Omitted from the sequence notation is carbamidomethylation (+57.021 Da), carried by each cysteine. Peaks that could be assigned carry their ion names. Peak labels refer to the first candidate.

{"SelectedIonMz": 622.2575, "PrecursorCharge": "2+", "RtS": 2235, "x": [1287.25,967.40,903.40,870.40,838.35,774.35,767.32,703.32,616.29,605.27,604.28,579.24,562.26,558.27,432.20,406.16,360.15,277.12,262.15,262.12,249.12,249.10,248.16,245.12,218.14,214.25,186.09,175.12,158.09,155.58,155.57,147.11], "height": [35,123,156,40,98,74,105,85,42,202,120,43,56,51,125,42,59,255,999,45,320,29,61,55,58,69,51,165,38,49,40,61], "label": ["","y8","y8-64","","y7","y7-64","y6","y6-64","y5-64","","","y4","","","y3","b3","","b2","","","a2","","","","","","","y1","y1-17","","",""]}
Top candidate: FEEASTM(ox)PCR
Assignment confidence: 99%
Precursor mass error: -0.4 ppm
Explained intensity: 45%
Bond coverage: 6 of 9
Precursor neutral mass: 1242.500 Da
Order not shown by the fragments: F1-E2, S5-T6, P8-C9

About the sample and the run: The sample under study is from Rattus norvegicus. Experimental condition: strain: Sprague-Dawley; material: liver; treatment: disulfiram; dose: 100 mg/kg body weight; medium: standard diet; time: 12 weeks. The peptides come from proteins digested with trypsin. Which instrument and fragmentation? Q Exactive and HCD.